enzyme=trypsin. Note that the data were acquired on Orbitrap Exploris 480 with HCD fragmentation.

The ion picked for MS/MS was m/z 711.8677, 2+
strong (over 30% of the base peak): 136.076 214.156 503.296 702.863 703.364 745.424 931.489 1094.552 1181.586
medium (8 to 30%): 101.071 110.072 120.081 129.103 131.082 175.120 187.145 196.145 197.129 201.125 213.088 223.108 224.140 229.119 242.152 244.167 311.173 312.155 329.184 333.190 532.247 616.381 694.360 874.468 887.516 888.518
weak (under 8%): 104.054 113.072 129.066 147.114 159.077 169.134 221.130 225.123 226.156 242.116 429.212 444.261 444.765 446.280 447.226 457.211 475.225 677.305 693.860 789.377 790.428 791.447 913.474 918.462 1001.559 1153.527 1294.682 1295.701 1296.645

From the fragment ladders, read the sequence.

The precursor at m/z 711.8677, charge 2+, has a neutral mass of 1421.721 Da.

Start at 19.018 (water plus a proton) and follow the y series from the C-terminus:
y1 175.120: +156.102 = R
y3 333.190: +158.070 = a gap that fits A + S, or G + T (order open)
y4 446.280: +113.090 = L/I
y5 503.296: +57.016 = G
y6 616.381: +113.085 = L/I
y7 745.424: +129.043 = E
y8 874.468: +129.044 = E
y9 931.489: +57.021 = G
y10 1094.552: +163.063 = Y
y11 1181.586: +87.034 = S
y12 1294.682: +113.096 = L/I
Final y -> MH+: 128.05 = Q

b fragments, read from the N-terminus, starting with one proton (1.007):
b2 242.152: +241.145 = a gap that fits L/I + Q (order open)
b3 329.184: +87.032 = S

Combined: QLSYGEELGL[158.070 Da]R. These steps give only the mass of each gap. L is written for L/I.

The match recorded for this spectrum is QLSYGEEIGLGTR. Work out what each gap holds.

GT accounts for the 158.070 gap (calc. 158.069).
Calculated mass 1421.715 Da; observed 1421.721 Da.

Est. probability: 0.99
Assignments:
a1+: 101.071
int(GT-CO): 131.082
immonium Y: 136.076
int(GT): 159.077
y1+: 175.120
int(LS): 201.125
a2+: 214.156
b2-H2O+: 224.140
b2-NH3+: 225.123
b2+: 242.152
b3-H2O+: 311.173
b3-NH3+: 312.155
b3+: 329.184
y3+: 333.190
y4+: 446.280
b4-NH3+: 475.225
y5+: 503.296
b5-NH3+: 532.247
y6+: 616.381
precursor-H2O++: 702.863
precursor-H2O++ 13C: 703.364
y7+: 745.424
y8+: 874.468
y9-H2O+: 913.474
y9+: 931.489
y10+: 1094.552
y11+: 1181.586
y12+: 1294.682